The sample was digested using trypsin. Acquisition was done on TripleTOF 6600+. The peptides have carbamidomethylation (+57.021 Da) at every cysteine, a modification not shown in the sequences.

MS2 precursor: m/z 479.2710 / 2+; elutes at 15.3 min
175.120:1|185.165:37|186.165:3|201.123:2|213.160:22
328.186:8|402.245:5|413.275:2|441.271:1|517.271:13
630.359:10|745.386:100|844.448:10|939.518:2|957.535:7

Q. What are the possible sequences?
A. LVDIDQVR, 0.99

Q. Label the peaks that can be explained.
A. 175.120 (y(1) +R); 402.245 (y(3) +QV); 517.271 (y(4) +D); 630.359 (y(5) +I); 745.386 (y(6) +D); 844.448 (y(7) +V); 213.160 (b(2) +LV); 328.186 (b(3) +D); 441.271 (b(4) +I); 185.165 (a(2)); 413.275 (a(4)); 957.535 (precursor)

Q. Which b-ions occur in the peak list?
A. b2, b3 and b4.

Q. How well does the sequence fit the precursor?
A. Theoretical m/z = 479.2718, thus error = -1.7 ppm.

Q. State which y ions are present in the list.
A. y1, y3, y4, y5, y6 and y7.

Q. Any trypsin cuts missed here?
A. None.